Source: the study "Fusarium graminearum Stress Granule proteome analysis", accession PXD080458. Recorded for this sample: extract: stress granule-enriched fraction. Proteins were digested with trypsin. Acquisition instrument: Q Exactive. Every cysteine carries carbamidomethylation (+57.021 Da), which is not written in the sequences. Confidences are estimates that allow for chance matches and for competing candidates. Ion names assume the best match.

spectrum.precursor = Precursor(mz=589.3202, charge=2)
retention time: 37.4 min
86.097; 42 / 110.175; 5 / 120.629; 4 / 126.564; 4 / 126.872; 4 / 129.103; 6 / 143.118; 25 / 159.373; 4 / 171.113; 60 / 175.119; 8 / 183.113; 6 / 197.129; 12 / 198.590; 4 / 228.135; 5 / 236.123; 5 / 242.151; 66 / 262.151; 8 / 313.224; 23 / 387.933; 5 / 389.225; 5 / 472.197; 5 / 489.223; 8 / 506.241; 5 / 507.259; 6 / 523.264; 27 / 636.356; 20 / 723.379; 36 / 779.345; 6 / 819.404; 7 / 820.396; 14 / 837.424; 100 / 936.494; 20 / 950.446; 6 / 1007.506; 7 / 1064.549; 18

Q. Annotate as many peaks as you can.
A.
y1 175.119
y2 262.151
y4 523.264
y5 636.356
y6 723.379
y7 837.424
y8 936.494
y10 1064.549
b2 171.113
b3 242.151
y4-NH3 506.241
y7-H2O 819.404
y7-NH3 820.396
a2 143.118
int(IN) 228.135
immonium L/I 86.097

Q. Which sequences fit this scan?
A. LGAVNSINFSR
Assignment confidence: very high, 99%

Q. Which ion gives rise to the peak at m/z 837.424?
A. m/z 837.424 is identified as y7, representing the last 7 residues (NSINFSR), charge 1+.

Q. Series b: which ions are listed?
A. b2 and b3.